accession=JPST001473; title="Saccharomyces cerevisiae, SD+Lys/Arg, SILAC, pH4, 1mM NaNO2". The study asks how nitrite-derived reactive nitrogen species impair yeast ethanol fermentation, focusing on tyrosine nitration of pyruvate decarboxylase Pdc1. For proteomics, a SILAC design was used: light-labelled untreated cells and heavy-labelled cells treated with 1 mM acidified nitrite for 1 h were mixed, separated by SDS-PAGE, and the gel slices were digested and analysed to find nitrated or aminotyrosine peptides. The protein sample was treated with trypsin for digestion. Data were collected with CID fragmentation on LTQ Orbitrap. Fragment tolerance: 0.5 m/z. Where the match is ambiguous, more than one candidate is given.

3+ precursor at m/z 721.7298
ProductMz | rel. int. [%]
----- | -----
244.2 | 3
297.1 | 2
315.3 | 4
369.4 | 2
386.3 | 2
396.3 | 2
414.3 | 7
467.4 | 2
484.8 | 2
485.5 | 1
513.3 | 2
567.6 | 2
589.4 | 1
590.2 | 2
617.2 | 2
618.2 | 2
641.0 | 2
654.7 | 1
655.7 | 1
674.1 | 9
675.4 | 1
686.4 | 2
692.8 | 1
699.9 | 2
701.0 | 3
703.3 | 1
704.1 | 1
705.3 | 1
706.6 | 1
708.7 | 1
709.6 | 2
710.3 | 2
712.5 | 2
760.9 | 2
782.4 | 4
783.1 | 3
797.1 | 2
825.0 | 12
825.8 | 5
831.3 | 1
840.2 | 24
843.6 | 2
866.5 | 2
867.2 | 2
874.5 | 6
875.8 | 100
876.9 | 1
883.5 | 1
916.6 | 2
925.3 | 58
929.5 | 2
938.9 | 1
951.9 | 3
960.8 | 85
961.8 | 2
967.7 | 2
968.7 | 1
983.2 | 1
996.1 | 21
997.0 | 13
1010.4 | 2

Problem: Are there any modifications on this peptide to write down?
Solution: No modification to report.

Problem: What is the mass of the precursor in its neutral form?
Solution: 2162.168 Da, found by subtracting 1.00728 from the m/z and multiplying the difference by 3.

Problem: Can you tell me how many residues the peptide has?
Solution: Number of residues: 21.

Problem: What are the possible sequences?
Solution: SGVAVADESLTAFNDLKLGKK (99%)

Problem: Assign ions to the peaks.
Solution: 686.4 is y6, 782.4 is y14(2+), 840.2 is y15(2+), 875.8 is y16(2+), 925.3 is y17(2+), 960.8 is y18(2+), 1010.4 is y19(2+), 674.1 is y19(3+), 244.2 is b3, 414.3 is b5, 866.5 is y16-H2O(2+), 396.3 is b5-H2O, 467.4 is b6-H2O, 386.3 is a5

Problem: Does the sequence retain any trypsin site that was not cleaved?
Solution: Total missed: 2 (after K17 and K20).

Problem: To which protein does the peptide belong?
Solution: Cofilin (COF1, Q03048), residues 4 to 24.

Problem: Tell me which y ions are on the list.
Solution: y6, y14, y15, y16, y17, y18 and y19.

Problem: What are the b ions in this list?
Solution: b3 and b5.